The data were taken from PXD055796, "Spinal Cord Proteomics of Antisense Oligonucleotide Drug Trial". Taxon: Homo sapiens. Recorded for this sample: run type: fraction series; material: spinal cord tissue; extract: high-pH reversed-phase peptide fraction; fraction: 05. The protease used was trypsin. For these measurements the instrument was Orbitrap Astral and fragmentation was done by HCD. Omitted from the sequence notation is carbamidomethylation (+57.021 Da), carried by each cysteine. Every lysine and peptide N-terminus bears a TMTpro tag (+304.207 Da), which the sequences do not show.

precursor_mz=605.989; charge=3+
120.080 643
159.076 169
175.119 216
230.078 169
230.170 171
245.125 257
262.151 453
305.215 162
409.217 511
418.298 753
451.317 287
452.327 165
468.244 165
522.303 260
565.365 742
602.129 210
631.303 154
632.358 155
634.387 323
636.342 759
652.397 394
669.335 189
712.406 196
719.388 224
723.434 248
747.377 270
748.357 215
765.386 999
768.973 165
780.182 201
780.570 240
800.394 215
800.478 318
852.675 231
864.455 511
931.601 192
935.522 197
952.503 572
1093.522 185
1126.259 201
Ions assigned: 175.119 -> y1; 262.151 -> y2; 409.217 -> y3; 522.303 -> y4; 636.342 -> y5; 765.386 -> y6; 864.455 -> y7; 1093.522 -> y9; 418.298 -> b1; 565.365 -> b2; 652.397 -> b3; 723.434 -> b4; 952.503 -> b6; 245.125 -> y2-NH3; 747.377 -> y6-H2O; 748.357 -> y6-NH3; 634.387 -> b3-H2O; 159.076 -> internal SA; 230.078 -> internal ND; 120.080 -> Imm-F; 305.215 -> cleaved tag
Possible sequences: {"LFSANDVENIFSR": 0.99}
Modified residues: only the fixed ones; Chemical formula: C75[13C]7H127N19[15N]2O25; Matched intensity: 69%; Bonds covered: 11 of 12; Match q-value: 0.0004; Species: Homo sapiens